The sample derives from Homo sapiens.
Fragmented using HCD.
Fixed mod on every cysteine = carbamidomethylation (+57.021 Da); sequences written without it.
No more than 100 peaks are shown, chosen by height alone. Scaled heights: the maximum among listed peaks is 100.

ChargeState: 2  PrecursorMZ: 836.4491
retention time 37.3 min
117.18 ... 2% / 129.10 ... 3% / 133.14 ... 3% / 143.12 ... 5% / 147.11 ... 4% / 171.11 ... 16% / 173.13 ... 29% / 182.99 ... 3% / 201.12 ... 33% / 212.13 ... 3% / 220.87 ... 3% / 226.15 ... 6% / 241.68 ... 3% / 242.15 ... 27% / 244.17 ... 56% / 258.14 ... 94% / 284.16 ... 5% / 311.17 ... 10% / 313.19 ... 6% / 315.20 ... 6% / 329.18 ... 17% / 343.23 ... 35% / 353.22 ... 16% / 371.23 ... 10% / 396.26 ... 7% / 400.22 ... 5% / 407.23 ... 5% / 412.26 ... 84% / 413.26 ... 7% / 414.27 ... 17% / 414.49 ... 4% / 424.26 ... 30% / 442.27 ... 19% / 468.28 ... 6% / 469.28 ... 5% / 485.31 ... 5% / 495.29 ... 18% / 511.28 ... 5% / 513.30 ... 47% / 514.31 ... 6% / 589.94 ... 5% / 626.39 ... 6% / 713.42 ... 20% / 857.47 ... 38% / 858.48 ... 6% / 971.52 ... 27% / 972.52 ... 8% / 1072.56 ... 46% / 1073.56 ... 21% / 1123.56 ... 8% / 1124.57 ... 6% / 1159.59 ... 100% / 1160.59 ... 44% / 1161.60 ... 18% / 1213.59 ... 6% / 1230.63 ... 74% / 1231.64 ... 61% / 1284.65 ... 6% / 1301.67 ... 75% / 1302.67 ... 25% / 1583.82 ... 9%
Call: SLGLAASTNGSSITPAPK (confidence 0.99)
PTMs: none | Mass error: -0.2 ppm | Intensity explained: 90% | Protein's organism: Homo sapiens
What each peak is: 129.10: y1-H2O | 143.12: int. LG-CO | 147.11: y1 | 171.11: int. LG | 173.13: a2 | 201.12: b2 | 226.15: y2-H2O | 242.15: int. GLA | 244.17: y2 | 258.14: b3 | 313.19: int. GLAA | 315.20: y3 | 343.23: a4 | 353.22: b4-H2O | 371.23: b4 | 412.26: y4 | 413.26: y4 M+1 | 414.27: a5 | 424.26: b5-H2O | 442.27: b5 | 485.31: a6 | 495.29: b6-H2O | 513.30: b6 | 514.31: b6 M+1 | 626.39: y6 | 713.42: y7 | 857.47: y9 | 858.48: y9 M+1 | 971.52: y10 | 972.52: y10 M+1 | 1072.56: y11 | 1073.56: y11 M+1 | 1159.59: b13 | 1160.59: b13 M+1 | 1161.60: b13 M+2 | 1230.63: y13 | 1231.64: y13 M+1 | 1284.65: y14-NH3 | 1301.67: y14 | 1302.67: y14 M+1